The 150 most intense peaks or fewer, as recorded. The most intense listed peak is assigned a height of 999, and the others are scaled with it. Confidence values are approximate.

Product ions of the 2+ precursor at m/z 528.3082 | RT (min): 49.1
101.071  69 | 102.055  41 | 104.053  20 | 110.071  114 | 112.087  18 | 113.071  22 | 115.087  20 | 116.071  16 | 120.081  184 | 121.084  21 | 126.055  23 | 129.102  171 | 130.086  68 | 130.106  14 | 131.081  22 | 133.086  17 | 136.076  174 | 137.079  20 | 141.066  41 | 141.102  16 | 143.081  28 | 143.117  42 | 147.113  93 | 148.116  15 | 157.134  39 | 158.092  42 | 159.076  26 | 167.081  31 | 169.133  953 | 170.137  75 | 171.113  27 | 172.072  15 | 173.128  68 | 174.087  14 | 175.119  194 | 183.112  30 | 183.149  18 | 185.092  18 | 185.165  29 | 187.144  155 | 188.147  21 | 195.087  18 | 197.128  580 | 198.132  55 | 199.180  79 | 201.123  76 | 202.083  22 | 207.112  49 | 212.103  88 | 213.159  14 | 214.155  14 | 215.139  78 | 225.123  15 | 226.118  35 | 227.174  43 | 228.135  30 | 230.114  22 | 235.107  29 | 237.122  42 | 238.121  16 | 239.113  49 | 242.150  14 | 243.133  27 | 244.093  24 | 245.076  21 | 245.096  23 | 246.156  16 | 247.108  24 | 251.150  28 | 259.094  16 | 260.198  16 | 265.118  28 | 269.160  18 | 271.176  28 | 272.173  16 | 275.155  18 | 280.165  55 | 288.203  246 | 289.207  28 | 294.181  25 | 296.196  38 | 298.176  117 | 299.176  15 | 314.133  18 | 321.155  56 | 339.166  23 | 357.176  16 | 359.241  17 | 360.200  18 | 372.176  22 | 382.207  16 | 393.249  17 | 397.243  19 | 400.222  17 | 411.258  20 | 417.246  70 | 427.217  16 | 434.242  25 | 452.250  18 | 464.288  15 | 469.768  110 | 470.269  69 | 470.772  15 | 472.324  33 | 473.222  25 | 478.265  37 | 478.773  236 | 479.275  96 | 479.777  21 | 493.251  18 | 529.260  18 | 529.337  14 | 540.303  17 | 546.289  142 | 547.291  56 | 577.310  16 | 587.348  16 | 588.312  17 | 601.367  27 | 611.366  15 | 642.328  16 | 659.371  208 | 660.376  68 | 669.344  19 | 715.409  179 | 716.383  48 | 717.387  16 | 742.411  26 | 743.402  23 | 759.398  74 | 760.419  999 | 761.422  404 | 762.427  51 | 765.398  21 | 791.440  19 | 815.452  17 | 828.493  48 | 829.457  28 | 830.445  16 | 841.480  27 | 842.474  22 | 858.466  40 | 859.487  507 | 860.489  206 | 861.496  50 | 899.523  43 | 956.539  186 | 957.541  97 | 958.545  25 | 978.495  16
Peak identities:
y1 +R 175.119
y2 +I 288.203
y3 +E 417.246
y4 +E 546.289
y5 +L 659.371
y6 +T 760.419
y7 +V 859.487
y8 +P 956.539
y8(2+) 478.773
b2 +VP 197.128
b3 +V 296.196
b4 +T 397.243
y1-NH3 158.092
y2-NH3 271.176
y3-NH3 400.222
y6-H2O 742.411
y7-H2O 841.480
y8-H2O(2+) 469.768
a2 169.133
int(VT-CO) 173.128
int(VT-H2O) 183.112
int(TL-CO) 187.144
int(VT) 201.123
int(TL) 215.139
int(LE-H2O) 225.123
int(LE) 243.133
int(EE) 259.094
int(PVT-H2O) 280.165
int(PVT) 298.176
int(LEE) 372.176
int(PVTL) 411.258
int(TLEE) 473.222
int(PVTLE) 540.303
int(PVTLEE) 669.344
imm E 102.055
imm R-NH3 112.087
a2 M+1 170.137
int(TL-CO) M+1 188.147
b2 M+1 198.132
y2 M+1 289.207
int(PVT) M+1 299.176
y8-H2O(2+) M+1 470.269
y8-H2O(2+) M+2 470.772
y8(2+) M+1 479.275
y8(2+) M+2 479.777
y4 M+1 547.291
y5 M+1 660.376
y6 M+1 761.422
y6 M+2 762.427
y7 M+1 860.489
y7 M+2 861.496
y8 M+1 957.541
y8 M+2 958.545
Peptide: VPVTLEEIR
ID confidence: firm, 99%
Modifications: none
Chemical formula: C47H82N12O15
Calculated monoisotopic mass: 1054.6023 Da
Error: -0.4 ppm
Bond coverage: 8 of 8
Precursor neutral mass: 1054.602 Da
Order taken from the database: none

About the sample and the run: Sample from Drosophila melanogaster. The protease used was trypsin. Fragmentation by HCD; spectra measured on Q Exactive.